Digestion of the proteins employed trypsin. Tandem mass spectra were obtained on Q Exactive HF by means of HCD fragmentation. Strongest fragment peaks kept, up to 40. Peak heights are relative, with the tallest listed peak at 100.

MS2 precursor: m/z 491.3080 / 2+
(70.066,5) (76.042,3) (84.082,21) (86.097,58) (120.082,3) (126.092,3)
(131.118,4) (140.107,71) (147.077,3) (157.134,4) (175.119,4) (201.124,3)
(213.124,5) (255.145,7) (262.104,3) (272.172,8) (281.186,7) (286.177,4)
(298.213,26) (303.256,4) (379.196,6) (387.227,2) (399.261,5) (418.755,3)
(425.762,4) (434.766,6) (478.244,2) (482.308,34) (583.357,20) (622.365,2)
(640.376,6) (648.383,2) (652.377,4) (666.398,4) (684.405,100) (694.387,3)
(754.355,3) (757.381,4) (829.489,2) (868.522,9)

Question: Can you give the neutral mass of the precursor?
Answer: By the relation M = (m/z − 1.00728) × 2, M is 980.601 Da.

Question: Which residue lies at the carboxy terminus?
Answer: The residue is arginine (R).

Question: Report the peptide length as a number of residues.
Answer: Its length is 8 residues.

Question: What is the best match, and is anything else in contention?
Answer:
#1 LK[Propionyl]TTPLPR 90%

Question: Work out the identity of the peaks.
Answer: 175.119 y1 | 272.172 y2 | 482.308 y4 | 583.357 y5 | 684.405 y6 | 868.522 y7 | 434.766 y7++ | 298.213 b2 | 399.261 b3 | 255.145 y2-NH3 | 666.398 y6-H2O | 425.762 y7-H2O++ | 281.186 b2-NH3 | 286.177 K[Propionyl]T internal | 387.227 K[Propionyl]TT internal | 70.066 imm. P | 86.097 imm. L/I

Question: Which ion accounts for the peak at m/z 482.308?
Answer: At m/z 482.308: y4, corresponding to the last 4 residues (PLPR), charge 1+.

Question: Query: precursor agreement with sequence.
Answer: The expected m/z is 491.3082, making the error -0.4 ppm.